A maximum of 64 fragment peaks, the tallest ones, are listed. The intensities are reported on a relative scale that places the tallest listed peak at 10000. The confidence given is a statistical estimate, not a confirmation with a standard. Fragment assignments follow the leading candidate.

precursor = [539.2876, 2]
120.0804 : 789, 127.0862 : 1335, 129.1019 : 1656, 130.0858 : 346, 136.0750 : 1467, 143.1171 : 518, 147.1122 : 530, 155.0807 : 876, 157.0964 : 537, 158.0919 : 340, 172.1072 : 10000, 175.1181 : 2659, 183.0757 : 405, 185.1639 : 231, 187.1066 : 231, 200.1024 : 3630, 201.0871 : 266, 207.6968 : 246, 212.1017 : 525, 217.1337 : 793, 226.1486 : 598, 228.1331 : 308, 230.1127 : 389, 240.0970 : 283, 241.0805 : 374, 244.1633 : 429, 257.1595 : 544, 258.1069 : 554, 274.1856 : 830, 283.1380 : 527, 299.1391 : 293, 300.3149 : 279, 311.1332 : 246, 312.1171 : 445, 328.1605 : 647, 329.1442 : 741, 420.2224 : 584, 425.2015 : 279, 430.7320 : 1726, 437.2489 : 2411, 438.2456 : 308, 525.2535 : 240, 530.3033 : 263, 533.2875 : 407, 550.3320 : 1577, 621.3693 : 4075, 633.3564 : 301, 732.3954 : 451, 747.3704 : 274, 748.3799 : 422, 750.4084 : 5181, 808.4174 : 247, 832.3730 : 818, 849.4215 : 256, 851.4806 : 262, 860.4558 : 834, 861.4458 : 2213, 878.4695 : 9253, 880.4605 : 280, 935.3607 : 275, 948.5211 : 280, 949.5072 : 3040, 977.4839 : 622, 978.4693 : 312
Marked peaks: y1 +R (175.1181), y2 +V (274.1856), y3 +Y (437.2489), y4 +L (550.3320), y5 +A (621.3693), y6 +E (750.4084), y7 +Q (878.4695), y8 +A (949.5072), b2 +(cam)-AA (200.1024), b3 +Q (328.1605), y1-NH3 (158.0919), y2-NH3 (257.1595), y3-NH3 (420.2224), y6-H2O (732.3954), y7-H2O (860.4558), y7-NH3 (861.4458), y7-H2O²⁺ (430.7320), b3-NH3 (311.1332), a2 (172.1072), internal-EA-H2O (183.0757), internal-EA (201.0871), internal-QE-CO (230.1127), internal-QE-H2O (240.0970), internal-QE (258.1069), internal-AQE (329.1442), Y immonium (136.0750)
Proposed peptide: (cam)-AAQEALYVR, 0.80
Neutral mass: 1076.561 Da

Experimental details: The specimen is from Arabidopsis thaliana. Sample details: material: anthers; time: flower stage 12-15; extract: immunoprecipitate. The protein sample was treated with trypsin for digestion. Setup: LTQ, HCD.